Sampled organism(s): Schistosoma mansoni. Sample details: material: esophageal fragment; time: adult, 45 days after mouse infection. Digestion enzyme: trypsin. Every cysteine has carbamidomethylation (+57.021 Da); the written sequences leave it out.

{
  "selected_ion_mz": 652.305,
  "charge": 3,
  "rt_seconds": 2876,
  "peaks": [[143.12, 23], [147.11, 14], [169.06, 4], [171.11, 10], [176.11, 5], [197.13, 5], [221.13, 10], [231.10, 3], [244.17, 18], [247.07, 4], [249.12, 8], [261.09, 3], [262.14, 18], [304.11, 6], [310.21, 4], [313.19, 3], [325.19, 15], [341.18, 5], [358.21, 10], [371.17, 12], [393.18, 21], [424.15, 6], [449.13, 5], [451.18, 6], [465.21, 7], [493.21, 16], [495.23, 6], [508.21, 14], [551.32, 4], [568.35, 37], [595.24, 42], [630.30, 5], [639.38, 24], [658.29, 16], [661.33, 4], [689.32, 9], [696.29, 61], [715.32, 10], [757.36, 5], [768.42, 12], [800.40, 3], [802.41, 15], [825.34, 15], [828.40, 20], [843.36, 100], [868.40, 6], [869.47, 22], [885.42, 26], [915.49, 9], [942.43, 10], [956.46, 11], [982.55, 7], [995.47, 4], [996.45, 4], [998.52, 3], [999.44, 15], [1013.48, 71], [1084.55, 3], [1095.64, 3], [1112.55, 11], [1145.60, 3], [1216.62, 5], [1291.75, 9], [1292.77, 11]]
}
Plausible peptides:
1. ANATHYGLGAGVFTSDMDK	0.99
Modifications: none
Calculated monoisotopic mass: 1953.8891 Da
Cleavages seen: 14 of 18
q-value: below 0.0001
Fragment annotation: y1 147.11 | b2-NH3 169.06 | int(FT-CO) 221.13 | int(DM) 247.07 | int(FT) 249.12 | y2 262.14 | int(TSD) 304.11 | y3 393.18 | int(SDMD) 449.13 | int(FTSD) 451.18 | b5 495.23 | y4 508.21 | y5 595.24 | a6 630.30 | b6 658.29 | y6 696.29 | b7 715.32 | a8 800.40 | y7-H2O 825.34 | b8 828.40 | y7 843.36 | b9-NH3 868.40 | b9 885.42 | y8 942.43 | b10 956.46 | b11-H2O 995.47 | b11-NH3 996.45 | y9 999.44 | b11 1013.48 | a12 1084.55 | b12 1112.55
Probable co-eluting peptide: VAPEEHPVLLTEAPLNPK (3+, m/z 652.03): b2 171.11 | y2 244.17 | y3 358.21 | y5 568.35 | y6 639.38 | y7 768.42 | y8 869.47 | y9 982.55 | y10 1095.64 | y12 1291.75